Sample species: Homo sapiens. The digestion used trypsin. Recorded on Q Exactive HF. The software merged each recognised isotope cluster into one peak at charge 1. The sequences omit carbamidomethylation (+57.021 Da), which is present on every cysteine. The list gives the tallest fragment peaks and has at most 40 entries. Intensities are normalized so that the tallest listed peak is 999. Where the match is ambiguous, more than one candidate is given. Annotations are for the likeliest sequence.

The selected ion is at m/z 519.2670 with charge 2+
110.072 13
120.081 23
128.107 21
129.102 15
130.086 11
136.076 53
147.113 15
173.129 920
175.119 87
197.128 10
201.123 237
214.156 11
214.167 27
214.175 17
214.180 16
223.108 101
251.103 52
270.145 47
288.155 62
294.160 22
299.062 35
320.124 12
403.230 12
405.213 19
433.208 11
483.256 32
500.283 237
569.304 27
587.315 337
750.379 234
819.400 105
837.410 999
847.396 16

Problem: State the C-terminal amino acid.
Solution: Arginine, R.

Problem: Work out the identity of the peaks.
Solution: 175.119 -> y1, 403.230 -> y3, 500.283 -> y4, 587.315 -> y5, 294.160 -> y5^2, 750.379 -> y6, 837.410 -> y7, 201.123 -> b2, 288.155 -> b3, 483.256 -> y4-NH3, 569.304 -> y5-H2O, 819.400 -> y7-H2O, 270.145 -> b3-H2O, 433.208 -> b4-H2O, 173.129 -> a2, 197.128 -> int. PV, 223.108 -> int. SY-CO, 251.103 -> int. SY, 136.076 -> immonium Y

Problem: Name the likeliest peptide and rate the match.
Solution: {"SLSYSPVER": "99%"}

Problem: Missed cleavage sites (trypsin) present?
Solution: Zero.

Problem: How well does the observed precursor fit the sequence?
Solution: The m/z should be 519.2667 in theory, so the error is +0.5 ppm.

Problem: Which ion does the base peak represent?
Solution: What appears at m/z 837.410 is y7, namely the last 7 residues (SYSPVER), charge 1+.

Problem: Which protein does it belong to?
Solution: Serine/arginine repetitive matrix protein 2 (SRRM2, Q9UQ35), residues 2690 to 2698.